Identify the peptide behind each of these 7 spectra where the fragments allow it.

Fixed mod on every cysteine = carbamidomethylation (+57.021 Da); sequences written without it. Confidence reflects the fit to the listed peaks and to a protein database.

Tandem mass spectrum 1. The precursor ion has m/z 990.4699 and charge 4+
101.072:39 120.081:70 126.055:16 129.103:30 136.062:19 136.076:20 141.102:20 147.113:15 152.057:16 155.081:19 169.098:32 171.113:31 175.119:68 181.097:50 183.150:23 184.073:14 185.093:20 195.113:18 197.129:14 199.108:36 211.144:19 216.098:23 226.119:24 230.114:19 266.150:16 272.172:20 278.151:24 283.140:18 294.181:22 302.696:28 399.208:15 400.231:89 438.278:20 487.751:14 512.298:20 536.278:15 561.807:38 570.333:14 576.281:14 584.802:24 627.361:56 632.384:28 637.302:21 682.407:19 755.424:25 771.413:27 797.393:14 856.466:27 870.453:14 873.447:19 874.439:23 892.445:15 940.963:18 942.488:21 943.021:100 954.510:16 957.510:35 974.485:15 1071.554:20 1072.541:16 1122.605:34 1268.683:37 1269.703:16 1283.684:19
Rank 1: unknown

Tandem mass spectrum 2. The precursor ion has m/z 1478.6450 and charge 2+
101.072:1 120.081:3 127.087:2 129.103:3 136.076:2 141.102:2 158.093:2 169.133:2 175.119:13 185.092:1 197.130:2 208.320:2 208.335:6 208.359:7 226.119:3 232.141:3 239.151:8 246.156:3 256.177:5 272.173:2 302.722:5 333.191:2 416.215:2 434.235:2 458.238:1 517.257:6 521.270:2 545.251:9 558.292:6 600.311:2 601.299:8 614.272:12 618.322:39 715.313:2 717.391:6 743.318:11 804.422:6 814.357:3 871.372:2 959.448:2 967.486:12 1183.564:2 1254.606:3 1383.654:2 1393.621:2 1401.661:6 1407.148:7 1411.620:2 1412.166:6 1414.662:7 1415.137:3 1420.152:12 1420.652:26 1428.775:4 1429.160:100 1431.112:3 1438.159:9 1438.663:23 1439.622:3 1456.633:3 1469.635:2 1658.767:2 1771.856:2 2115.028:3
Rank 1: VRCES[Phospho]EAGSQLQEFASEYSVPSTTGR as its M+1 isotope
Match confidence: 99%
Modifications: phosphorylation on S5
Calculated monoisotopic mass: 2954.2753 Da
Share of listed intensity explained: 64%
Protein: Phosphatidylethanolamine N-methyltransferase (chol-1, Q7SAJ6)
Residues whose order the peaks leave open: V1-R2, C3-E4, S5-Q10, Q12-E13, S16-E17
Fragment matches:
101.072 1 imm(Q)
120.081 3 imm(F)
127.087 2 none
129.103 3 none
136.076 2 imm(Y)
141.102 2 none
158.093 2 y(1)-NH3
169.133 2 internal-VP-CO
175.119 13 y(1)
185.092 1 internal-PS
197.130 2 internal-VP
208.320 2 none
208.335 6 none
208.359 7 none
226.119 3 none
232.141 3 y(2)
239.151 8 b(2)-NH3
246.156 3 none
256.177 5 b(2)
272.173 2 none
302.722 5 none
333.191 2 y(3)
416.215 2 none
434.235 2 y(4)
458.238 1 none
517.257 6 a(4)
521.270 2 y(5)
545.251 9 b(4)
558.292 6 none
600.311 2 y(6)-H2O
601.299 8 y(6)-NH3
614.272 12 b(5)-H3PO4
618.322 39 y(6)
715.313 2 none
717.391 6 y(7)
743.318 11 b(6)-H3PO4
804.422 6 y(8)
814.357 3 b(7)-H3PO4
871.372 2 b(8)-H3PO4
959.448 2 none
967.486 12 y(9)
1183.564 2 y(11)
1254.606 3 y(12)
1383.654 2 y(13)-H2O
1393.621 2 none
1401.661 6 y(13)
1407.148 7 none
1411.620 2 none
1412.166 6 none
1414.662 7 none
1415.137 3 none
1420.152 12 none
1420.652 26 none
1428.775 4 none
1429.160 100 prec-H3PO4(2+)
1431.112 3 none
1438.159 9 none
1438.663 23 none
1439.622 3 none
1456.633 3 none
1469.635 2 prec-NH3(2+)
1658.767 2 y(15)
1771.856 2 y(16)
2115.028 3 none

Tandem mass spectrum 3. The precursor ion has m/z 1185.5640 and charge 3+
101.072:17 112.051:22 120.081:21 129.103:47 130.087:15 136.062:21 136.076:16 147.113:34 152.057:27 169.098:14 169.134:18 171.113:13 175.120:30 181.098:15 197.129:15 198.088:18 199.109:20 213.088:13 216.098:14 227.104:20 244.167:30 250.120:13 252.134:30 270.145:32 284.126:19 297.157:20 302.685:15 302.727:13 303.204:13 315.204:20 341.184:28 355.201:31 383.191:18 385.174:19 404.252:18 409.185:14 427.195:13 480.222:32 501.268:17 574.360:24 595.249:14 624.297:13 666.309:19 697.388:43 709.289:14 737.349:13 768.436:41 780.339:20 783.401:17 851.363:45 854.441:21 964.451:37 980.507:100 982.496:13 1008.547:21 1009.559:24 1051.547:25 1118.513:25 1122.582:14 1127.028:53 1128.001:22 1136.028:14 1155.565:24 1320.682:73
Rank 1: TS[Phospho]QQADGGAALPEKPVTMATEAPTAAPDAPVADAPK
Match confidence: 35%
Competing matches: TSQQADGGAALPEKPVTMAT[Phospho]EAPTAAPDAPVADAPK (confidence 25%); TSQQADGGAALPEKPVT[Phospho]MATEAPTAAPDAPVADAPK (confidence 15%); T[Phospho]SQQADGGAALPEKPVTMATEAPTAAPDAPVADAPK (confidence 15%)
Same sequence; the site is what is uncertain.
Protein: Bromodomain protein-3 (bdp-3, V5IPQ4)
Fragment matches under the best match:
101.072 17 imm(Q)
112.051 22 none
120.081 21 none
129.103 47 y(1)-H2O
130.087 15 y(1)-NH3
136.062 21 none
136.076 16 none
147.113 34 y(1)
152.057 27 none
169.098 14 none
169.134 18 none
171.113 13 none
175.120 30 none
181.098 15 none
197.129 15 none
198.088 18 none
199.109 20 none
213.088 13 none
216.098 14 none
227.104 20 none
244.167 30 y(2)
250.120 13 none
252.134 30 internal-APT-H2O
270.145 32 internal-APT
284.126 19 internal-APD
297.157 20 none
302.685 15 none
302.727 13 none
303.204 13 none
315.204 20 y(3)
341.184 28 internal-APTA
355.201 31 internal-PEK
383.191 18 internal-DAPV
385.174 19 none
404.252 18 none
409.185 14 none
427.195 13 b(4)-H3PO4
480.222 32 none
501.268 17 y(5)
574.360 24 none
595.249 14 none
624.297 13 none
666.309 19 none
697.388 43 y(7)
709.289 14 none
737.349 13 none
768.436 41 none
780.339 20 none
783.401 17 none
851.363 45 none
854.441 21 none
964.451 37 none
980.507 100 y(10)
982.496 13 none
1008.547 21 none
1009.559 24 none
1051.547 25 y(11)
1118.513 25 none
1122.582 14 y(12)
1127.028 53 none
1128.001 22 none
1136.028 14 none
1155.565 24 none
1320.682 73 y(14)

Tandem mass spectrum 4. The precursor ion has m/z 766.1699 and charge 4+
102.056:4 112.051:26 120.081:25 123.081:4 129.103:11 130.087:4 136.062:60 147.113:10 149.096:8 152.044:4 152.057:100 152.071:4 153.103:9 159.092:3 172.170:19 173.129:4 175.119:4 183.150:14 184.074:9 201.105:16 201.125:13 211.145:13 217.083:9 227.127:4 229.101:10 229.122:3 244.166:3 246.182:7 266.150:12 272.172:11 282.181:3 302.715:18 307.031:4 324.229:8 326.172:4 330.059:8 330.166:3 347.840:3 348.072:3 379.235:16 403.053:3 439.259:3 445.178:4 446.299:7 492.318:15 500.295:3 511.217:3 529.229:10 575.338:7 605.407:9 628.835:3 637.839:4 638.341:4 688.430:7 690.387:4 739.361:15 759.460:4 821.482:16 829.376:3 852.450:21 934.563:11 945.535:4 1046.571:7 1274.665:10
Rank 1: VEGQDPLIPPALLISEIPMTDAALETVVK as its M+2 isotope
Match confidence: 99%
Modifications: none
Calculated monoisotopic mass: 3058.6512 Da
Share of listed intensity explained: 36%
Protein: Phospho-2-dehydro-3-deoxyheptonate aldolase (aro-6, Q7S715)
Residues whose order the peaks leave open: V1-E2, G3-D5, P6-L7, A11-I17, P18-T20, D21-A22
Fragment matches:
102.056 4 imm(E)
112.051 26 none
120.081 25 none
123.081 4 none
129.103 11 y(1)-H2O
130.087 4 y(1)-NH3
136.062 60 none
147.113 10 y(1)
149.096 8 none
152.044 4 none
152.057 100 none
152.071 4 none
153.103 9 none
159.092 3 none
172.170 19 none
173.129 4 y(3)(2+)
175.119 4 none
183.150 14 none
184.074 9 none
201.105 16 none
201.125 13 a(2)
211.145 13 none
217.083 9 none
227.127 4 none
229.101 10 none
229.122 3 b(2)
244.166 3 none
246.182 7 y(2)
266.150 12 internal-PPA
272.172 11 none
282.181 3 internal-PAL
302.715 18 none
307.031 4 none
324.229 8 internal-PLI
326.172 4 internal-DPL
330.059 8 none
330.166 3 internal-ISE
347.840 3 none
348.072 3 none
379.235 16 internal-IPPA
403.053 3 none
439.259 3 internal-DPLI
445.178 4 internal-PMTD
446.299 7 y(4)
492.318 15 internal-PPALL
500.295 3 none
511.217 3 b(5)-H2O
529.229 10 b(5)
575.338 7 y(5)
605.407 9 internal-PPALLI
628.835 3 y(12)-H2O(2+)
637.839 4 y(12)(2+)
638.341 4 y(12)(2+)+i
688.430 7 y(6)
690.387 4 none
739.361 15 b(7)
759.460 4 y(7)
821.482 16 none
829.376 3 none
852.450 21 b(8)
934.563 11 none
945.535 4 y(9)
1046.571 7 b(10)
1274.665 10 y(12)

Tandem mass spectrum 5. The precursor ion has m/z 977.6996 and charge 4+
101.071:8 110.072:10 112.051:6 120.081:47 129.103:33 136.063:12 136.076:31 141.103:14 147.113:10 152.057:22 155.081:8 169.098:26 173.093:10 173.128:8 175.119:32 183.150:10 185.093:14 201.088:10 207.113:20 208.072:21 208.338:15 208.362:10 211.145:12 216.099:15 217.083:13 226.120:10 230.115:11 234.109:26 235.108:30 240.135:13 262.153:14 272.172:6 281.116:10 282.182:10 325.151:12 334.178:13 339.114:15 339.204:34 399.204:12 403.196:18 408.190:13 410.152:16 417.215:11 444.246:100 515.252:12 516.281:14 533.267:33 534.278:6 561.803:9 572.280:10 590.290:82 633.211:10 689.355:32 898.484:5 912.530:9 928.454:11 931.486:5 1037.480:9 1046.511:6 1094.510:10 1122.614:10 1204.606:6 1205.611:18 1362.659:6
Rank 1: SFVDGEPGMS[Phospho]PTVYTTPSGTTAPALSGATDELVGPSSSR as its M+1 isotope
Match confidence: 50%
Competing matches: SFVDGEPGMSPTVY[Phospho]TTPSGTTAPALSGATDELVGPSSSR as its M+1 isotope (confidence 15%); SFVDGEPGMSPTVYTT[Phospho]PSGTTAPALSGATDELVGPSSSR as its M+1 isotope (confidence 10%)
Same sequence; the site is what is uncertain.
Fragment matches under the best match:
101.071 8 none
110.072 10 none
112.051 6 none
120.081 47 imm(F)
129.103 33 none
136.063 12 none
136.076 31 imm(Y)
141.103 14 none
147.113 10 none
152.057 22 none
155.081 8 none
169.098 26 none
173.093 10 none
173.128 8 none
175.119 32 y(1)
183.150 10 none
185.093 14 none
201.088 10 none
207.113 20 a(2)
208.072 21 none
208.338 15 none
208.362 10 none
211.145 12 none
216.099 15 internal-SGA
217.083 13 none
226.120 10 none
230.115 11 internal-GAT
234.109 26 none
235.108 30 b(2)
240.135 13 internal-APA
262.153 14 y(2)
272.172 6 none
281.116 10 none
282.182 10 internal-PAL
325.151 12 none
334.178 13 b(3)
339.114 15 none
339.204 34 none
399.204 12 none
403.196 18 none
408.190 13 none
410.152 16 none
417.215 11 none
444.246 100 none
515.252 12 y(5)-H2O
516.281 14 none
533.267 33 y(5)
534.278 6 none
561.803 9 none
572.280 10 y(6)-H2O
590.290 82 y(6)
633.211 10 none
689.355 32 y(7)
898.484 5 none
912.530 9 none
928.454 11 none
931.486 5 y(9)
1037.480 9 none
1046.511 6 y(10)
1094.510 10 none
1122.614 10 none
1204.606 6 none
1205.611 18 none
1362.659 6 y(14)

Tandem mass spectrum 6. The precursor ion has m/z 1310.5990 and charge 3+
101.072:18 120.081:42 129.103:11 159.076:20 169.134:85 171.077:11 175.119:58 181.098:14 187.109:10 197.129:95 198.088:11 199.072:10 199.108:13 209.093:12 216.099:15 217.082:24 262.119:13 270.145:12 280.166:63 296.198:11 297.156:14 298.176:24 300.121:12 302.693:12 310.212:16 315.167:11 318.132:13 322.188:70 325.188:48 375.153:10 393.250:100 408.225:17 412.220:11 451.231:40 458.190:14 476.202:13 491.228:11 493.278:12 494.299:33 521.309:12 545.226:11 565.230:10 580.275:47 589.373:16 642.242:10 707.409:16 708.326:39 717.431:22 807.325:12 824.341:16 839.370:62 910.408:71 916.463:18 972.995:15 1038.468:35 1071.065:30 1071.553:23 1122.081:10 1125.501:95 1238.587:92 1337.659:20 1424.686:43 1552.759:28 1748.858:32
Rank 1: SATDTSNFDSEFTSVTPVLT[Phospho]PVQSVLSQAMQEEFR as its M+1 isotope
Match confidence: 98%
Modifications: phosphorylation on T20
Calculated monoisotopic mass: 3927.7762 Da
Share of listed intensity explained: 81%
Protein: Protein kinase C-like (NCU06544, P87253)
Residues whose order the peaks leave open: S1-A2, T3-D4, S6-F8, D9-T20, P21-V22
Fragment matches:
101.072 18 imm(Q)
120.081 42 imm(F)
129.103 11 none
159.076 20 b(2)
169.134 85 internal-PV-CO
171.077 11 none
175.119 58 y(1)
181.098 14 internal-TP-H2O
187.109 10 internal-SV
197.129 95 internal-PV
198.088 11 internal-QS-H2O
199.072 10 internal-TD-H2O
199.108 13 internal-TP
209.093 12 none
216.099 15 internal-QS
217.082 24 internal-TD
262.119 13 internal-NF
270.145 12 none
280.166 63 internal-VTP-H2O
296.198 11 none
297.156 14 internal-VQS-H2O
298.176 24 internal-VTP
300.121 12 internal-TDT-H2O
302.693 12 none
310.212 16 internal-PVL
315.167 11 internal-VQS
318.132 13 internal-TDT
322.188 70 y(2)
325.188 48 internal-PVQ
375.153 10 b(4)
393.250 100 none
408.225 17 none
412.220 11 internal-PVQS
451.231 40 y(3)
458.190 14 b(5)-H2O
476.202 13 b(5)
491.228 11 internal-PVLT[Phospho]
493.278 12 none
494.299 33 none
521.309 12 none
545.226 11 b(6)-H2O
565.230 10 none
580.275 47 y(4)
589.373 16 none
642.242 10 none
707.409 16 none
708.326 39 y(5)
717.431 22 none
807.325 12 b(8)-NH3
824.341 16 b(8)
839.370 62 y(6)
910.408 71 y(7)
916.463 18 y(16)-H3PO4(2+)
972.995 15 y(17)-H3PO4(2+)
1038.468 35 y(8)
1071.065 30 y(19)-H3PO4(2+)
1071.553 23 none
1122.081 10 none
1125.501 95 y(9)
1238.587 92 y(10)
1337.659 20 y(11)
1424.686 43 y(12)
1552.759 28 y(13)
1748.858 32 y(15)

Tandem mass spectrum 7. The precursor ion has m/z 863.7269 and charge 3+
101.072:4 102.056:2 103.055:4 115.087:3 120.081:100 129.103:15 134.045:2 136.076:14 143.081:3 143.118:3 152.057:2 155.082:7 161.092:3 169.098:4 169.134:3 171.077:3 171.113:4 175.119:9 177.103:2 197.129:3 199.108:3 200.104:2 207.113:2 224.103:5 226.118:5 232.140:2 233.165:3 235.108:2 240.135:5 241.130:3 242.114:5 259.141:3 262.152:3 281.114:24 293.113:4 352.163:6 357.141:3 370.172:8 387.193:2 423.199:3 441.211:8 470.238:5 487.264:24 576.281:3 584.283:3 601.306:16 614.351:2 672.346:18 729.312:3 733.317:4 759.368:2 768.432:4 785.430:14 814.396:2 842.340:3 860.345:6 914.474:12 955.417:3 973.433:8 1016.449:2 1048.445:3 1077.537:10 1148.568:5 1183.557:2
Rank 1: ADSTLS[Phospho]DGMLPGSQAYELANPQSR as its M+1 isotope
Match confidence: 35%
Competing matches: ADS[Phospho]TLSDGMLPGSQAYELANPQSR as its M+1 isotope (confidence 30%); ADST[Phospho]LSDGMLPGSQAYELANPQSR as its M+1 isotope (confidence 25%)
Same sequence; the site is what is uncertain.
Protein: WD repeat protein (NCU06039, Q7S4E6)
Fragment matches under the best match:
101.072 4 imm(Q)
102.056 2 imm(E)
103.055 4 none
115.087 3 none
120.081 100 none
129.103 15 none
134.045 2 none
136.076 14 imm(Y)
143.081 3 none
143.118 3 none
152.057 2 none
155.082 7 none
161.092 3 none
169.098 4 none
169.134 3 none
171.077 3 none
171.113 4 none
175.119 9 y(1)
177.103 2 none
197.129 3 none
199.108 3 none
200.104 2 none
207.113 2 none
224.103 5 internal-PGS-H2O
226.118 5 none
232.140 2 none
233.165 3 none
235.108 2 none
240.135 5 none
241.130 3 none
242.114 5 internal-PGS
259.141 3 none
262.152 3 y(2)
281.114 24 none
293.113 4 none
352.163 6 none
357.141 3 b(4)-H2O
370.172 8 internal-PGSQ
387.193 2 none
423.199 3 none
441.211 8 internal-PGSQA
470.238 5 y(4)-NH3
487.264 24 y(4)
576.281 3 none
584.283 3 y(5)-NH3
601.306 16 y(5)
614.351 2 none
672.346 18 y(6)
729.312 3 b(8)-H3PO4
733.317 4 none
759.368 2 y(14)(2+)
768.432 4 none
785.430 14 y(7)
814.396 2 none
842.340 3 none
860.345 6 b(9)-H3PO4
914.474 12 y(8)
955.417 3 none
973.433 8 b(10)-H3PO4
1016.449 2 none
1048.445 3 none
1077.537 10 y(9)
1148.568 5 y(10)
1183.557 2 none

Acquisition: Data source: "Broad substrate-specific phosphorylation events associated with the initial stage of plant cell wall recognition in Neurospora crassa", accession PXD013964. The sample comes from Neurospora crassa. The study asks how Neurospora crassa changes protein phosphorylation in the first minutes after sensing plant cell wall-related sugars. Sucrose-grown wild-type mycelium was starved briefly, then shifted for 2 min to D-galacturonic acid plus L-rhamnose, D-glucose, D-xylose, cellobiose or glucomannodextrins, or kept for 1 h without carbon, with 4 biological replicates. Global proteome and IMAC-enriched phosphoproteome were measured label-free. Protein digestion was performed with trypsin. Acquisition was done on Q Exactive.